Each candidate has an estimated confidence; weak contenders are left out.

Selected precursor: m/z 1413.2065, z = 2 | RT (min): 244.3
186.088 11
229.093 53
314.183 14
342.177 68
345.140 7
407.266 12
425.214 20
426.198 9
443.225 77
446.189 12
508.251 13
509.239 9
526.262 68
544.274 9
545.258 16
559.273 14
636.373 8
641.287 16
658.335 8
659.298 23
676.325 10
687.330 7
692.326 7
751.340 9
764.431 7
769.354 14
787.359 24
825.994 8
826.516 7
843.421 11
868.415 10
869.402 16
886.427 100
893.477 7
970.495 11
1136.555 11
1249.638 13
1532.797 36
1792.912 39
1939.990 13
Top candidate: [Carbamyl]-GQLTTDQVFPYPSVLNEEQTQFLK (99%)
Molecular formula: C127H193N31O42
Mass error: +2.3 ppm
Explained intensity: 84%
Organism: Homo sapiens
Observed mass: 2824.398 Da
Peak labels:
m/z 407.266: y3+ +FLK
m/z 636.373: y5+ +TQ
m/z 764.431: y6+ +Q
m/z 893.477: y7+ +E
m/z 1136.555: y9+ +NE
m/z 1249.638: y10+ +L
m/z 1532.797: y13+ +PSV
m/z 1792.912: y15+ +PY
m/z 1939.990: y16+ +F
m/z 970.495: y16++
m/z 229.093: b2+ +[Carbamyl]-GQ
m/z 342.177: b3+ +L
m/z 443.225: b4+ +T
m/z 544.274: b5+ +T
m/z 659.298: b6+ +D
m/z 787.359: b7+ +Q
m/z 886.427: b8+ +V
m/z 425.214: b4-H2O+
m/z 426.198: b4-NH3+
m/z 526.262: b5-H2O+
m/z 641.287: b6-H2O+
m/z 769.354: b7-H2O+
m/z 868.415: b8-H2O+
m/z 869.402: b8-NH3+
m/z 314.183: a3+
m/z 345.140: internal TDQ
m/z 446.189: internal TTDQ

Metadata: The sample was prepared from Homo sapiens. Conditions of this sample: material: cell line; strain: KURAMOCHI. The digest was prepared with trypsin. Acquired with HCD fragmentation.